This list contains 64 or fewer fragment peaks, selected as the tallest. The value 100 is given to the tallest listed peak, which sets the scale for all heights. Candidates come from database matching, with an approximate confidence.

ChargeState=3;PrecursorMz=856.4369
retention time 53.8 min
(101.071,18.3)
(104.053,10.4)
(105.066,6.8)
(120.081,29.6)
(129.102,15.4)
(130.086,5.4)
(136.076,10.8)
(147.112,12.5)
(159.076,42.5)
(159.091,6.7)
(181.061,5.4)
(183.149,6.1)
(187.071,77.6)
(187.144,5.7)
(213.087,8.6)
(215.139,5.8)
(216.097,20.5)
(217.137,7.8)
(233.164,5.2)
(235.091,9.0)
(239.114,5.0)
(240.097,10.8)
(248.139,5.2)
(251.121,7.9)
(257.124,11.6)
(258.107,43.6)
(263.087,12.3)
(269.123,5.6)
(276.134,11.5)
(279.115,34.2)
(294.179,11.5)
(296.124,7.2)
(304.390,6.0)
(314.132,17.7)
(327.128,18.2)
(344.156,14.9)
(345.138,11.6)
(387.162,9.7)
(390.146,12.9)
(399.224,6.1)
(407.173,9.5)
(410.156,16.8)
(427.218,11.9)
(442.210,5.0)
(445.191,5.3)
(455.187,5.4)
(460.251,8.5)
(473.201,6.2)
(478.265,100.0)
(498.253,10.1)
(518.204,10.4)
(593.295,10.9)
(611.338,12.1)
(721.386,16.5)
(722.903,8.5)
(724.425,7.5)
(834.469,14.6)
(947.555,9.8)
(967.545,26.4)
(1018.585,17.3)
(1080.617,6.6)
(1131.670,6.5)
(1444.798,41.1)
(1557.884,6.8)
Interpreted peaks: 101.071 (imm(Q)), 104.053 (imm(M)), 120.081 (imm(F)), 129.102 (y1-H2O), 130.086 (y1-NH3), 147.112 (y1), 159.076 (a2), 187.071 (b2), 213.087 (DP internal), 216.097 (SQ internal), 235.091 (MM-CO internal), 240.097 (b3-H2O), 248.139 (QF-CO internal), 251.121 (FM-CO internal), 257.124 (QQ internal), 258.107 (b3), 263.087 (MM internal), 276.134 (QF internal), 279.115 (FM internal), 294.179 (y2), 296.124 (PTD-H2O internal), 314.132 (PTD internal), 327.128 (b4-H2O), 344.156 (SQQ internal), 345.138 (b4), 407.173 (QFM internal), 410.156 (FMM internal), 427.218 (LPTD internal), 455.187 (b5-H2O), 460.251 (y4-H2O), 473.201 (b5), 478.265 (y4), 498.253 (PTDIA internal), 593.295 (y5), 611.338 (PTDIAL internal), 721.386 (y6), 722.903 (y13 2+), 834.469 (y7), 947.555 (y8), 1018.585 (y9), 1131.670 (y10), 1444.798 (y13), 1557.884 (y14)
Likeliest peptide: DAASQQFMMLPTDIALLKDPSFK
Posterior probability: 0.99
Mods: none
Explained intensity: 82%
Bonds covered: 15 of 22
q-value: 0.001
Source protein: Cytochrome c peroxidase, mitochondrial (PCOR1329_LOCUS4487, A0ABN9PN84)
Residues: 68-90
Neutral mass: 2566.289 Da

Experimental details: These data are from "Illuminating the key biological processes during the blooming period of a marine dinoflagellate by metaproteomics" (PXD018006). Sample species: Prorocentrum donghaiense. Conditions of this sample: material: cells (field phytoplankton); setting: coastal sea, dinoflagellate bloom area; extract: tryptic peptides, high-pH reversed-phase fraction. The proteins were cleaved with trypsin. Acquisition: HCD on Q Exactive HF.